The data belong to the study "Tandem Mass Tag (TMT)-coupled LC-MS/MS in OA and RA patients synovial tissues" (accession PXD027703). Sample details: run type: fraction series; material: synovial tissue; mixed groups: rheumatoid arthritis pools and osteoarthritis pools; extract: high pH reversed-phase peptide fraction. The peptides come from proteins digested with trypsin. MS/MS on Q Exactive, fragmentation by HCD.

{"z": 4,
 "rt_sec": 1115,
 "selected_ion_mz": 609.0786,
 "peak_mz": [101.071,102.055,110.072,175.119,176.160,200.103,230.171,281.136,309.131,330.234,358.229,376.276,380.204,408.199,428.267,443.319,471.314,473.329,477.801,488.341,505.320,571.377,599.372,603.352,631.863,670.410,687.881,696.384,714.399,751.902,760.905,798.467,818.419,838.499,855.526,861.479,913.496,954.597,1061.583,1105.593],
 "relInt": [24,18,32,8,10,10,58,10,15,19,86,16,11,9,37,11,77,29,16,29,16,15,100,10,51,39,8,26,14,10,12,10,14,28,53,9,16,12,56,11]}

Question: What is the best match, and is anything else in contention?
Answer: {"(tmt)-QLQAQDEEGGGHVPERPK(tmt)": "very high"}

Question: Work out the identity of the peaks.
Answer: 101.071 [immonium Q], 102.055 [immonium E], 110.072 [immonium H], 200.103 [internal-QA], 230.171 [intact tag], 309.131 [internal-GGGH], 330.234 [a1], 358.229 [b1], 376.276 [y1], 428.267 [y5²⁺], 443.319 [a2], 471.314 [b2], 473.329 [y2], 477.801 [y6²⁺], 571.377 [a3], 599.372 [b3], 603.352 [y9²⁺], 631.863 [y10²⁺], 670.410 [b4], 696.384 [y11²⁺], 751.902 [y12-H2O²⁺], 760.905 [y12²⁺], 798.467 [b5], 818.419 [y13²⁺], 838.499 [y5-NH3], 855.526 [y5], 913.496 [b6], 954.597 [y6]

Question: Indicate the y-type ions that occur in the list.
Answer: y1, y2, y5, y6, y9, y10, y11, y12 and y13.

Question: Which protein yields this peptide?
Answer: Lymphocyte-specific protein 1 (LSP1, P33241), residues 43 to 60.

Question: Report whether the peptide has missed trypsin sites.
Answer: No, none.

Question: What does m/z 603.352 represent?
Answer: The peak at m/z 603.352 is the ion y9²⁺, which here means the last 9 residues (GGHVPERPK), charge 2+.